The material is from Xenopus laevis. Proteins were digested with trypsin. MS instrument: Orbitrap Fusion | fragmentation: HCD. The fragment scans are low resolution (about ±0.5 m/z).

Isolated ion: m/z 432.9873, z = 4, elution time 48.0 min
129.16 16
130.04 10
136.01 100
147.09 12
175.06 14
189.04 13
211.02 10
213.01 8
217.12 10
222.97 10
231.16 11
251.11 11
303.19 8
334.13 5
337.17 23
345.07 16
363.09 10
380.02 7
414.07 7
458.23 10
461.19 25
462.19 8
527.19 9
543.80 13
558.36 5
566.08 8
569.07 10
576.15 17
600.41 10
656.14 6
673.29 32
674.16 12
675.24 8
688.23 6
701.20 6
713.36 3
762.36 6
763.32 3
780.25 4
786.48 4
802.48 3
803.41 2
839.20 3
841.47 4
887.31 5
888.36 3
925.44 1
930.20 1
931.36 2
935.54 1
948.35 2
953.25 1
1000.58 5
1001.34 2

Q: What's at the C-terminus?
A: R (arginine).

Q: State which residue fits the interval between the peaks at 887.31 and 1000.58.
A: A gap of 113.27 fits leucine or isoleucine (L/I), residue mass 113.08.

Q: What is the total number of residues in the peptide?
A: 15 amino acid residues.

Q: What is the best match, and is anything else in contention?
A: YSEIVHLTLPDGTKR 99%

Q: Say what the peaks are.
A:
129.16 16 n/a
130.04 10 n/a
136.01 100 immonium Y
147.09 12 n/a
175.06 14 y1
189.04 13 n/a
211.02 10 n/a
213.01 8 n/a
217.12 10 n/a
222.97 10 a2
231.16 11 y4²⁺
251.11 11 b2
303.19 8 y2
334.13 5 n/a
337.17 23 y6²⁺
345.07 16 n/a
363.09 10 b3-NH3
380.02 7 b3
414.07 7 n/a
458.23 10 n/a
461.19 25 y4
462.19 8 y4 isotope
527.19 9 n/a
543.80 13 n/a
558.36 5 n/a
566.08 8 n/a
569.07 10 n/a
576.15 17 y5
600.41 10 n/a
656.14 6 n/a
673.29 32 y6
674.16 12 y6 isotope
675.24 8 n/a
688.23 6 n/a
701.20 6 n/a
713.36 3 n/a
762.36 6 n/a
763.32 3 n/a
780.25 4 n/a
786.48 4 y7
802.48 3 n/a
803.41 2 n/a
839.20 3 n/a
841.47 4 n/a
887.31 5 y8
888.36 3 y8 isotope
925.44 1 b8-H2O
930.20 1 n/a
931.36 2 n/a
935.54 1 n/a
948.35 2 n/a
953.25 1 n/a
1000.58 5 y9
1001.34 2 n/a

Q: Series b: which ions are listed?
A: b2 and b3.

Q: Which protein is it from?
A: Vacuolar proton pump subunit B (atp6v1b2.S, Q7ZTJ4), residues 67 to 81; number of other genes with the same peptide: 1.